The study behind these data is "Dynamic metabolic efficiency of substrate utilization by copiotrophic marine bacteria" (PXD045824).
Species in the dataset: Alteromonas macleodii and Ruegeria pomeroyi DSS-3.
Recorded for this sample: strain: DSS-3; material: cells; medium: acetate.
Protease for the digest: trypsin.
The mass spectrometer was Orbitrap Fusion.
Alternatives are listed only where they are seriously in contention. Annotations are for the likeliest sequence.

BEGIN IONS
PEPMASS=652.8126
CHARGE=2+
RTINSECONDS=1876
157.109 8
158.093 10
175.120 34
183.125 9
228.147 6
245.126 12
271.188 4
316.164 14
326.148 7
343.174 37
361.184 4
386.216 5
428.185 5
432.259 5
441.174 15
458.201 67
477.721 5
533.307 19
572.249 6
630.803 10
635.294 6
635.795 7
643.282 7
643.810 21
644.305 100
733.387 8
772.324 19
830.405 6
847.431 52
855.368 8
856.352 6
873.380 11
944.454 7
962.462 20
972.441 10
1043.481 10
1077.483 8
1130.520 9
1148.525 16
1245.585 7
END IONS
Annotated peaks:
175.120 → y1
432.259 → y4
533.307 → y5
733.387 → y7
847.431 → y8
962.462 → y9
1077.483 → y10
1148.525 → y11
228.147 → b2
343.174 → b3
458.201 → b4
572.249 → b5
643.282 → b6
772.324 → b7
873.380 → b8
972.441 → b9
1043.481 → b10
1130.520 → b11
157.109 → y1-H2O
158.093 → y1-NH3
245.126 → y2-NH3
316.164 → y3-NH3
830.405 → y8-NH3
944.454 → y9-H2O
326.148 → b3-NH3
441.174 → b4-NH3
855.368 → b8-H2O
856.352 → b8-NH3
428.185 → b8-H2O^2
477.721 → b9-H2O^2
643.810 → precursor-H2O^2
644.305 → precursor-NH3^2
Proposed peptide: RADDNAETVASR (0.99)
Elemental formula: C50H85N19O22
Monoisotopic mass: 1303.6117 Da
Share of listed intensity explained: 92%
Bond coverage: 11 of 11
Source protein: Adenylate kinase (adk-2, Q5LSF6)
Residues: 170-181
Residues the ladder does not order: none